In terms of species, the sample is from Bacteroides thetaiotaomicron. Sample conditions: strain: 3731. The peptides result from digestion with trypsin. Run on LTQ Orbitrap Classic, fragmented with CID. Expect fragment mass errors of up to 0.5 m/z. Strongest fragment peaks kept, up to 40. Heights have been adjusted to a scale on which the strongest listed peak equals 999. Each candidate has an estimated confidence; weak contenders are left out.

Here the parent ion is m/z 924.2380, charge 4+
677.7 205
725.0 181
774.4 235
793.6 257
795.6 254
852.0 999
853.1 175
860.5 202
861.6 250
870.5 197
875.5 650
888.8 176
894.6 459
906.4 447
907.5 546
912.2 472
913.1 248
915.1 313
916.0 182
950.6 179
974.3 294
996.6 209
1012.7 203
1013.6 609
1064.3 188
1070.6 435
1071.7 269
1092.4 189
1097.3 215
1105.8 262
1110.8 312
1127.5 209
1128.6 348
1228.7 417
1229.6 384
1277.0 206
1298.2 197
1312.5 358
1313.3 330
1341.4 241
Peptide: EVNELATILKEEYGIEPAAAAVAVAAGPAAGAAAVEEK - 0.60
Observed mass: 3692.923 Da
Fragment matches: 852.0 (b15++), 1013.6 (y11+), 1070.6 (y12+), 1312.5 (b26++), 795.6 (b14++), 1341.4 (b27++), 774.4 (y8+), 996.6 (y23++ or y11-NH3+), 1277.0 (b25++), 870.5 (b8+)